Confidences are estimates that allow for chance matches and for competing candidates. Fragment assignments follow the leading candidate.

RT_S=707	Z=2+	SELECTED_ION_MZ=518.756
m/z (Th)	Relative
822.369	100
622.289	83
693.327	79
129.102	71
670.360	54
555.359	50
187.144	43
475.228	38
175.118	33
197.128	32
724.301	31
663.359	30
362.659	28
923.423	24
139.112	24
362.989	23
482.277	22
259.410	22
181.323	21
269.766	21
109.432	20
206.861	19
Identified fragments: y1 +R at 175.118; y4 +GNE at 475.228; y5 +F at 622.289; y6 +A at 693.327; y7 +E at 822.369; y8 +T at 923.423; b2-H2O at 197.128; a2 at 187.144
Candidate peptides:
1) LTEAFGNER [confident, 99%]
Chemical formula: C44H69N13O16
Monoisotopic mass: 1035.4985 Da
Backbone bonds with an ion: 6 of 8
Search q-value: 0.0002
Protein match: 2-dehydropantoate 2-reductase (CPZ25_003850, A0A4P9C4Z5)
Neutral mass: 1035.497 Da
Order not fixed by the main ion series: G6-E8

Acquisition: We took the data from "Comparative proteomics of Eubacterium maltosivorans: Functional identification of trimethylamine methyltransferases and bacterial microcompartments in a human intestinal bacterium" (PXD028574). The sample material stems from Eubacterium maltosivorans. Peptides were produced with trypsin as the protease. Recorded with HCD fragmentation (instrument: Orbitrap Exploris 480).